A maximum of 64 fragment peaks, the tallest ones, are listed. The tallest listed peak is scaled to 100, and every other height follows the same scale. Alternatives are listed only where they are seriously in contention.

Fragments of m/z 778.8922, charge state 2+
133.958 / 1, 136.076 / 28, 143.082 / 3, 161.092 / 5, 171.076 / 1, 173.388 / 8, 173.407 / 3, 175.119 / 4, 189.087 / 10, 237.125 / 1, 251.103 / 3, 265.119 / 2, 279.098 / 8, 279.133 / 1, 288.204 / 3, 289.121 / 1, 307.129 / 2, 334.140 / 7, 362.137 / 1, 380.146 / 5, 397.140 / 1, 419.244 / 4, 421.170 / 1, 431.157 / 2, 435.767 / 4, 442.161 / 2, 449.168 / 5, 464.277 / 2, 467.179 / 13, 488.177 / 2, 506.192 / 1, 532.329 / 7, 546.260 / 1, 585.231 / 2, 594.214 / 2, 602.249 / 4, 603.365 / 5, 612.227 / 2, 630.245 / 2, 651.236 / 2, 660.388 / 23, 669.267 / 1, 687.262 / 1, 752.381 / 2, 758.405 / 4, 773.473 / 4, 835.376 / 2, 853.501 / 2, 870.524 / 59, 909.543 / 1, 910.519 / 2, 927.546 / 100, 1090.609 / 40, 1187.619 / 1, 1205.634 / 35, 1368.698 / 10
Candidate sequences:
1. STYDYGPLGALMLR, 99%
Elemental formula: C70H109N17O21S | Share of listed intensity explained: 90% | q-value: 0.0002 | Organism: Ferrimicrobium acidiphilum | Neutral mass: 1555.770 Da | Residues the ladder does not order: S1-T2
Matched peaks: y1 = 175.119, y2 = 288.204, y3 = 419.244, y4 = 532.329, y5 = 603.365, y6 = 660.388, y7 = 773.473, y8 = 870.524, y8++ = 435.767, y9 = 927.546, y9++ = 464.277, y10 = 1090.609, y11 = 1205.634, y12 = 1368.698, b2 = 189.087, b4 = 467.179, b5 = 630.245, b6 = 687.262, y8-NH3 = 853.501, y9-NH3 = 910.519, y11-H2O = 1187.619, b2-H2O = 171.076, b3-H2O = 334.140, b4-H2O = 449.168, b5-H2O = 612.227, a2 = 161.092, a5 = 602.249, internal TY-CO = 237.125, internal YD-CO = 251.103, internal TY = 265.119, internal YD = 279.098, internal TYD-H2O = 362.137, internal TYD = 380.146, internal YDY = 442.161, Y immonium = 136.076

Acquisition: Material from Ferrimicrobium acidiphilum DSM 19497 was analysed. Sample details: run type: fraction series; strain: DSM 19497; material: cells; fraction: basic reverse phase fraction 03. Proteins were cut into peptides with trypsin. Run on Orbitrap Fusion, fragmented with HCD.